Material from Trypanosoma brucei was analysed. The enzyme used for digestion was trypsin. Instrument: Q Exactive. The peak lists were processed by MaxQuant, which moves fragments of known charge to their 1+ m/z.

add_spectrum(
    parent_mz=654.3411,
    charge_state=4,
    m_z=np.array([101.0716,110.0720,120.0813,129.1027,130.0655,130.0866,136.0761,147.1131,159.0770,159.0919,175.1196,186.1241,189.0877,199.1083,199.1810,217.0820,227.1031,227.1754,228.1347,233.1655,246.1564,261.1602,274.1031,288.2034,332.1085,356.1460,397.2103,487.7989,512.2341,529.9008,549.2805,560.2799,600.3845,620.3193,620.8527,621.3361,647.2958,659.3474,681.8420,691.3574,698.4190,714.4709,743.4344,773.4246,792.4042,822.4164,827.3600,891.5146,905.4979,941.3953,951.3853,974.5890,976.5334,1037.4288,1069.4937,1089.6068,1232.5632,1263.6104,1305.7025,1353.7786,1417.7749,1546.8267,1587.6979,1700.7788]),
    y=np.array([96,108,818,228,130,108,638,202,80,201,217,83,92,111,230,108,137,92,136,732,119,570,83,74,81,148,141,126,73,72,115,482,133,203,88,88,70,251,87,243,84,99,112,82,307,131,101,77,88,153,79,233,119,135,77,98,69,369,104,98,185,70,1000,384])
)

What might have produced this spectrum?
ILQSAQHNQQDVYIALTAAC[Carbamidomethyl]TLR, probability 99%

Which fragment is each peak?
mz,ion
136.0761,immonium Y
1263.6104,b11
792.4042,y7
691.3574,y6
199.1810,a2
175.1196,y1
620.3193,y5
976.5334,y9
549.2805,y4
110.0720,immonium H
1089.6068,y10
101.0716,immonium Q
227.1754,b2
681.8420,b12^2
186.1241,y3-H2O^2
288.2034,y2

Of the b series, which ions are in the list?
b2, b11 and b12.

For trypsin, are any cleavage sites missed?
Zero.

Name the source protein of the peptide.
Acetyl-CoA carboxylase, putative (Tb08.10K10.720, Q57YR7), residues 528 to 550.